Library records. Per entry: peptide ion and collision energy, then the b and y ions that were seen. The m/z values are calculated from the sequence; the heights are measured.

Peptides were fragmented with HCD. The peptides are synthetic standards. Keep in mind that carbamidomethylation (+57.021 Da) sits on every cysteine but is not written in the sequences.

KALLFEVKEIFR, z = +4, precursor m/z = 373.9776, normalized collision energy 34
pk 175.119 999 [y1]
pk 200.139 112 [b2]
pk 218.139 14 [y3^2]
pk 313.223 663 [b3]
pk 322.187 584 [y2]
pk 346.708 335 [y5^2]
pk 396.242 212 [y6^2]
pk 426.307 589 [b4]
pk 435.271 533 [y3]
pk 460.764 58 [y7^2]
pk 534.298 179 [y8^2]
pk 564.314 926 [y4]
pk 573.376 41 [b5]
pk 692.409 529 [y5]
pk 791.477 196 [y6]
pk 920.520 42 [y7]

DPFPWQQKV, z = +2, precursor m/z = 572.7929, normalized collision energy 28
pk 118.086 15 [y1]
pk 213.087 350 [b2]
pk 246.181 81 [y2]
pk 344.692 7 [y5^2]
pk 360.155 242 [b3]
pk 374.240 40 [y3]
pk 393.219 206 [y6^2]
pk 457.208 27 [b4]
pk 466.753 185 [y7^2]
pk 502.298 56 [y4]
pk 514.253 7 [b8^2]
pk 515.279 51 [y8^2]
pk 643.287 15 [b5]
pk 688.378 96 [y5]
pk 771.346 38 [b6]
pk 785.430 999 [y6]
pk 932.499 163 [y7]

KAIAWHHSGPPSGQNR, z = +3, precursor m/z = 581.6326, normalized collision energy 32
pk 175.119 165 [y1]
pk 200.139 167 [b2]
pk 313.223 82 [b3]
pk 329.667 107 [y6^2]
pk 354.203 81 [b6^2]
pk 378.193 485 [y7^2]
pk 422.732 109 [b7^2]
pk 466.248 70 [b8^2]
pk 474.242 105 [y4]
pk 494.759 113 [b9^2]
pk 518.750 402 [y10^2]
pk 543.286 74 [b10^2]
pk 561.274 92 [y5]
pk 587.279 329 [y11^2]
pk 658.327 455 [y6]
pk 680.319 220 [y12^2]
pk 707.399 321 [b6]
pk 715.837 341 [y13^2]
pk 755.379 348 [y7]
pk 772.379 564 [y14^2]
pk 807.898 999 [y15^2]
pk 812.401 612 [y8]
pk 844.458 84 [b7]
pk 899.433 881 [y9]
pk 1036.492 327 [y10]
pk 1173.551 66 [y11]

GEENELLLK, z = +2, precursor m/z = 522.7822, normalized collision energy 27
pk 147.113 316 [y1]
pk 187.071 766 [b2]
pk 260.197 357 [y2]
pk 316.114 71 [b3]
pk 365.229 10 [y6^2]
pk 373.281 278 [y3]
pk 429.750 60 [y7^2]
pk 430.157 18 [b4]
pk 486.365 196 [y4]
pk 494.271 24 [y8^2]
pk 559.199 35 [b5]
pk 615.408 149 [y5]
pk 672.284 28 [b6]
pk 729.451 485 [y6]
pk 785.368 41 [b7]
pk 858.493 999 [y7]
pk 898.452 28 [b8]

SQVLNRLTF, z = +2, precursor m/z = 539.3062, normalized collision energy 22
pk 166.086 999 [y1]
pk 216.098 681 [b2]
pk 267.134 372 [y2]
pk 315.166 336 [b3]
pk 456.767 441 [b8^2]
pk 542.293 76 [b5]
pk 650.362 295 [y5]
pk 763.446 486 [y6]
pk 811.478 325 [b7]
pk 862.515 676 [y7]
pk 912.526 210 [b8]

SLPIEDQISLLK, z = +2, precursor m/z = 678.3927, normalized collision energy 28
pk 147.113 28 [y1]
pk 201.123 42 [b2]
pk 260.197 19 [y2]
pk 298.176 15 [b3]
pk 373.281 11 [y3]
pk 411.260 3 [b4]
pk 460.313 32 [y4]
pk 529.808 5 [y9^2]
pk 540.303 2 [b5]
pk 573.397 15 [y5]
pk 578.335 999 [y10^2]
pk 634.877 6 [y11^2]
pk 701.456 21 [y6]
pk 783.388 8 [b7]
pk 816.483 49 [y7]
pk 896.472 10 [b8]
pk 945.525 185 [y8]
pk 983.504 1 [b9]
pk 1058.609 51 [y9]
pk 1155.662 114 [y10]

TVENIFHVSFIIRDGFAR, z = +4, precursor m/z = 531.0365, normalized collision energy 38
pk 175.119 670 [y1]
pk 201.123 523 [b2]
pk 330.166 64 [b3]
pk 450.246 633 [y4]
pk 473.261 333 [y12^3]
pk 547.809 92 [y9^2]
pk 565.273 84 [y5]
pk 591.325 804 [y10^2]
pk 640.859 950 [y11^2]
pk 700.882 164 [b12^2]
pk 704.361 163 [b6]
pk 709.389 700 [y12^2]
pk 782.923 999 [y13^2]
pk 839.465 192 [y14^2]

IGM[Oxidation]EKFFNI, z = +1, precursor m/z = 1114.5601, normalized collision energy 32
pk 171.113 87 [b2]
pk 246.145 64 [y2]
pk 318.148 571 [b3]
pk 393.213 57 [y3]
pk 447.191 684 [b4]
pk 575.286 447 [b5]
pk 668.377 472 [y5]
pk 722.354 999 [b6]
pk 797.419 192 [y6]
pk 869.423 598 [b7]
pk 983.466 304 [b8]
pk 1001.476 239 [y8]

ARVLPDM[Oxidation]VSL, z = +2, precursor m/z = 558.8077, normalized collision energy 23
pk 132.102 135 [y1]
pk 219.134 937 [y2]
pk 228.146 20 [b2]
pk 318.202 102 [y3]
pk 326.692 7 [b6^2]
pk 327.214 24 [b3]
pk 400.210 705 [b7^2]
pk 440.298 757 [b4]
pk 449.744 463 [b8^2]
pk 465.238 18 [y4]
pk 493.260 999 [b9^2]
pk 537.351 20 [b5]
pk 580.265 8 [y5]
pk 652.378 109 [b6]
pk 677.317 389 [y6]
pk 790.401 14 [y7]
pk 799.413 697 [b7]
pk 889.470 8 [y8]
pk 898.482 920 [b8]
pk 985.514 155 [b9]

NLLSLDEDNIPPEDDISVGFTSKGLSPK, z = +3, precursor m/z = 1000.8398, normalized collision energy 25
pk 228.134 160 [b2]
pk 244.166 44 [y2]
pk 331.198 28 [y3]
pk 341.218 141 [b3]
pk 428.250 49 [b4]
pk 501.303 17 [y5]
pk 511.287 16 [y10^2]
pk 560.822 16 [y11^2]
pk 604.338 14 [y12^2]
pk 817.478 23 [y8]
pk 888.954 40 [y17^2]
pk 900.431 47 [b8]
pk 937.481 999 [y18^2]
pk 994.023 47 [y19^2]
pk 1014.474 45 [b9]
pk 1021.568 55 [y10]
pk 1051.044 33 [y20^2]
pk 1108.558 45 [y21^2]
pk 1120.636 36 [y11]
pk 1127.558 92 [b10]
pk 1173.079 24 [y22^2]
pk 1207.668 40 [y12]
pk 1230.592 57 [y23^2]
pk 1287.135 25 [y24^2]
pk 1320.752 11 [y13]
pk 1330.651 57 [y25^2]
pk 1387.193 25 [y26^2]
pk 1435.779 21 [y14]
pk 1776.901 18 [y17]
pk 1873.954 65 [y18]

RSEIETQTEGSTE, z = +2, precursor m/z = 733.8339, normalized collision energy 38
pk 148.060 667 [y1]
pk 244.140 56 [b2]
pk 249.108 999 [y2]
pk 336.140 45 [y3]
pk 358.682 69 [b6^2]
pk 373.183 412 [b3]
pk 393.162 17 [y4]
pk 422.712 18 [b7^2]
pk 473.235 136 [b8^2]
pk 486.267 346 [b4]
pk 615.310 959 [b5]
pk 623.252 22 [y6]
pk 716.357 462 [b6]
pk 844.416 578 [b7]
pk 945.464 253 [b8]
pk 1074.506 466 [b9]
pk 1131.528 357 [b10]
pk 1218.560 142 [b11]

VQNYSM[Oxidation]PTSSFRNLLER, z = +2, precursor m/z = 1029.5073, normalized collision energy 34
pk 175.119 999 [y1]
pk 228.134 597 [b2]
pk 304.162 102 [y2]
pk 342.177 453 [b3]
pk 417.246 86 [y3]
pk 505.241 127 [b4]
pk 517.791 93 [y8^2]
pk 530.330 96 [y4]
pk 561.307 195 [y9^2]
pk 644.373 214 [y5]
pk 660.357 452 [y11^2]
pk 739.308 72 [b6]
pk 979.973 250 [y16^2]

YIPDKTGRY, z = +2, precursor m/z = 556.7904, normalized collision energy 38
pk 182.081 9 [y1]
pk 277.155 49 [b2]
pk 312.677 58 [y5^2]
pk 338.182 12 [y2]
pk 370.190 71 [y6^2]
pk 388.203 3 [b7^2]
pk 395.204 97 [y3]
pk 418.717 620 [y7^2]
pk 475.259 16 [y8^2]
pk 496.251 336 [y4]
pk 624.346 687 [y5]
pk 739.373 474 [y6]
pk 775.398 5 [b7]
pk 836.426 999 [y7]
pk 949.510 6 [y8]

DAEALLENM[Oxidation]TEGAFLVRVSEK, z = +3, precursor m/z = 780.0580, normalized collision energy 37
pk 147.113 408 [y1]
pk 187.071 175 [b2]
pk 316.114 487 [b3]
pk 363.187 270 [y3]
pk 387.151 243 [b4]
pk 462.256 117 [y4]
pk 618.357 370 [y5]
pk 668.367 183 [y12^2]
pk 717.425 333 [y6]
pk 741.885 199 [y13^2]
pk 798.906 374 [y14^2]
pk 830.509 430 [y7]
pk 977.578 595 [y8]
pk 988.493 130 [b18^2]
pk 1048.615 208 [y9]
pk 1105.636 999 [y10]
pk 1234.679 495 [y11]
pk 1335.727 408 [y12]